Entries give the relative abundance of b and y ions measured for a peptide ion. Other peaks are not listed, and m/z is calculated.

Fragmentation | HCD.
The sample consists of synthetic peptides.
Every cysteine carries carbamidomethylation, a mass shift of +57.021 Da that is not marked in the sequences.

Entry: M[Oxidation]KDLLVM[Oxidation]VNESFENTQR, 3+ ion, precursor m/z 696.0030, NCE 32
<pre>
'175.119': 23 "y1"
'276.138': 6 "b2"
'303.178': 37 "y2"
'391.165': 12 "b3"
'404.225': 14 "y3"
'432.222': 29 "b7^2"
'504.249': 19 "b4"
'518.268': 35 "y4"
'603.299': 15 "b10^2"
'617.333': 41 "b5"
'647.311': 58 "y5"
'716.401': 73 "b6"
'794.379': 78 "y6"
'863.437': 38 "b7"
'881.411': 100 "y7"
'962.505': 6 "b8"
'1010.454': 48 "y8"
'1124.497': 59 "y9"
'1223.565': 21 "y10"
</pre>

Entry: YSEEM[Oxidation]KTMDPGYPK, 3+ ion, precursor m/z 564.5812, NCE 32
<pre>
'147.113': 6 "y1"
'244.166': 63 "y2"
'251.103': 11 "b2"
'281.155': 7 "y5^2"
'407.229': 5 "y3"
'464.250': 5 "y4"
'509.188': 1 "b4"
'518.760': 3 "y9^2"
'561.303': 100 "y5"
'566.220': 1 "b9^2"
'592.278': 5 "y10^2"
'656.799': 3 "y11^2"
'676.330': 6 "y6"
'721.321': 4 "y12^2"
'764.837': 20 "y13^2"
'807.371': 6 "y7"
'885.366': 2 "b7"
'908.418': 12 "y8"
'1036.513': 4 "y9"
'1285.508': 4 "b11"
</pre>

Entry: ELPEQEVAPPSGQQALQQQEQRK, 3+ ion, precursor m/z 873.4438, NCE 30
<pre>
'243.134': 2 "b2"
'303.214': 1 "y2"
'431.272': 2 "y3"
'560.315': 1 "y4"
'688.374': 2 "y5"
'721.379': 1 "y12^2"
'726.330': 1 "b6"
'764.895': 1 "y13^2"
'813.421': 7 "y14^2"
'816.432': 3 "y6"
'825.399': 1 "b7"
'861.948': 100 "y15^2"
'896.436': 2 "b8"
'897.466': 34 "y16^2"
'944.491': 3 "y7"
'947.000': 9 "y17^2"
'1011.522': 7 "y18^2"
'1057.575': 2 "y8"
'1075.551': 4 "y19^2"
'1128.612': 2 "y9"
'1140.072': 1 "y20^2"
'1188.599': 2 "y21^2"
'1256.671': 1 "y10"
'1528.783': 1 "y13"
'1625.835': 2 "y14"
'1722.888': 1 "y15"
</pre>